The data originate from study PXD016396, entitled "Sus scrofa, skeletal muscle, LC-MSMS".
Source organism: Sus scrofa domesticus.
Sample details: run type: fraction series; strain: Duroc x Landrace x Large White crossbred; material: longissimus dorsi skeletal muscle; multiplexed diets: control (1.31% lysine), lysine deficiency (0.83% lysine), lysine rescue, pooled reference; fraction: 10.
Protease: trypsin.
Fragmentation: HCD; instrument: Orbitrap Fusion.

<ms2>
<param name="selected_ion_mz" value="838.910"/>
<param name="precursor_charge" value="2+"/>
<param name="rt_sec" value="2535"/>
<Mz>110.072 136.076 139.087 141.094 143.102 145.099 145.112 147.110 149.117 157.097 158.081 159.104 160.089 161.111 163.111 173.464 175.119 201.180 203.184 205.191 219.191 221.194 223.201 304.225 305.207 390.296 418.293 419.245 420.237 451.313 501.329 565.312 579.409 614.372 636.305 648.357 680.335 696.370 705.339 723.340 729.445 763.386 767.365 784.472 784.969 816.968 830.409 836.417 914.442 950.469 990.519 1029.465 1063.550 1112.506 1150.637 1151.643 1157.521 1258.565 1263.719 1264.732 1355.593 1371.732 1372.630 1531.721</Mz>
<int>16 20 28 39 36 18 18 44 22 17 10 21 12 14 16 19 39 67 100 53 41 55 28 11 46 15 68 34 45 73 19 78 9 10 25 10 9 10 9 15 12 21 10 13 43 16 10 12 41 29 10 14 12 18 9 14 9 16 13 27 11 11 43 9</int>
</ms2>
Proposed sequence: [iTRAQ8plex]-NTQDFSDINYR (confidence 99%)
Share of listed intensity explained: 18% | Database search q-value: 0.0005 | Order not fixed by the main ion series: I8-Y10
Peak identities: 136.076 Imm-Y | 175.119 y1 | 565.312 y4 | 648.357 b3 | 680.335 y5 | 763.386 b4 | 767.365 y6 | 830.409 p-NH3++ | 914.442 y7 | 1029.465 y8 | 1112.506 b7 | 1157.521 y9 | 1258.565 y10